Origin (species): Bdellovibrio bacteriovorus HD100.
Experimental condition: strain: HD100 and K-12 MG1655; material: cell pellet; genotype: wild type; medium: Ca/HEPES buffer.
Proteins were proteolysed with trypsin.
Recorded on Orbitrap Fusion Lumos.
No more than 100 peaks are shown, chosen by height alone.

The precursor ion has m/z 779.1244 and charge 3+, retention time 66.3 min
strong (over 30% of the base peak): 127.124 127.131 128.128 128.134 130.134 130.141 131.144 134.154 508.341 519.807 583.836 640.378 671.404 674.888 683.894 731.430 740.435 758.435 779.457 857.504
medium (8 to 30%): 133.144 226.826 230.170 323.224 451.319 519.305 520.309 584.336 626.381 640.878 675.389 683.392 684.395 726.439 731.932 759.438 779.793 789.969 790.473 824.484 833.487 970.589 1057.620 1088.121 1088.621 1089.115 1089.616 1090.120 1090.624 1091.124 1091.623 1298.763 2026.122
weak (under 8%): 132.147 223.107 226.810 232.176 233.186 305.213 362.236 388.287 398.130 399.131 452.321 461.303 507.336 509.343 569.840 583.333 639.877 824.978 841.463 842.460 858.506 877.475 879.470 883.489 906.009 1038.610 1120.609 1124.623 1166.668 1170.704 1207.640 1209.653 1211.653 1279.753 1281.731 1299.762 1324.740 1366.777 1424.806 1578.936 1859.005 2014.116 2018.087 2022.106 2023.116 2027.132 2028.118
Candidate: (tmtpro)-DWK(tmtpro)QSILNYQK(tmtpro)
Estimated confidence: tentative
Also possible: (tmtpro)-DWK(tmtpro)QISLNYQK(tmtpro) - speculative
These differ by one swap of neighbours.
Neutral mass: 2334.351 Da
Explained peaks for the first candidate: 127.124 [reporter]; 127.131 [reporter]; 128.128 [reporter]; 128.134 [reporter]; 130.134 [reporter]; 130.141 [reporter]; 131.144 [reporter]; 132.147 [reporter]; 133.144 [reporter]; 134.154 [reporter]; 305.213 [tag ion]; 451.319 [y1+]; 452.321 [y1+ M+1]; 519.807 [b3++]; 520.309 [b3++ M+1]; 583.836 [b4++]; 584.336 [b4++ M+1]; 674.888 [b6-H2O++]; 675.389 [b6-H2O++ M+1]; 683.894 [b6++]; 684.395 [b6++ M+1]; 731.430 [b7-H2O++]; 731.932 [b7-H2O++ M+1]; 740.435 [b7++]; 1038.610 [b3+]; 1166.668 [b4+]; 1366.777 [b6+]